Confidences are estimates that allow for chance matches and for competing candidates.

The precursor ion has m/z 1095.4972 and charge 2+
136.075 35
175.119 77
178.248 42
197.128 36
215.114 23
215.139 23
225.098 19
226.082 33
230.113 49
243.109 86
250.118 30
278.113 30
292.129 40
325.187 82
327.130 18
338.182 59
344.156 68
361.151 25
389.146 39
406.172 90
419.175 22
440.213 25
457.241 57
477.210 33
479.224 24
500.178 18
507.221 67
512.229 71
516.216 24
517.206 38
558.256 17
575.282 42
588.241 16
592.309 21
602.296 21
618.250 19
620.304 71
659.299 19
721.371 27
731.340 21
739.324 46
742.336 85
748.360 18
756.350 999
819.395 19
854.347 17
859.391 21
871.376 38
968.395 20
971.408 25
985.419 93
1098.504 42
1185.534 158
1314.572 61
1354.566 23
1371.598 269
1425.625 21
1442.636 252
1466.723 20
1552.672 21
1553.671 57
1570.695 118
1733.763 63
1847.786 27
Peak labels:
175.12,y1 +R
338.18,y2 +Y
512.23,y3 +C(pam)
659.30,y4 +F
756.35,y5 +P
871.38,y6 +D
985.42,y7 +N
1098.50,y8 +L
1185.53,y9 +S
1314.57,y10 +E
1371.60,y11 +G
1442.64,y12 +A
1570.70,y13 +Q
1733.76,y14 +Y
1847.79,y15 +N
215.14,b2 +IT
457.24,b4 +QN
620.30,b5 +Y
748.36,b6 +Q
819.40,b7 +A
739.32,y5-NH3
854.35,y6-NH3
968.40,y7-NH3
1354.57,y11-NH3
1552.67,y13-H2O
1553.67,y13-NH3
197.13,b2-H2O
325.19,b3-H2O
440.21,b4-NH3
602.30,b5-H2O
731.34,b6-NH3
859.39,b8-NH3
592.31,a5
215.11,internal QN-CO
230.11,internal TQ
243.11,internal QN
250.12,internal NY-CO
278.11,internal NY
292.13,internal YQ
327.13,internal NDP
344.16,internal TQN
406.17,internal QNY
419.18,internal PFC(pam)
477.21,internal NYQA
507.22,internal TQNY
136.08,imm Y
Candidate sequences:
1. ITQNYQAGESLNDPFC(pam)YR: strong
Error: -2.2 ppm
Matched intensity: 87%
Bond coverage: 16 of 17
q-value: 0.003
Neutral mass: 2188.980 Da
Residues the ladder does not order: I1-T2

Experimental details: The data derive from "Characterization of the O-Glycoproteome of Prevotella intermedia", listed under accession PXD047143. Derived from Prevotella intermedia ATCC 25611 = DSM 20706. The digestion used trypsin. The experiment used Orbitrap Fusion Lumos as its mass spectrometer.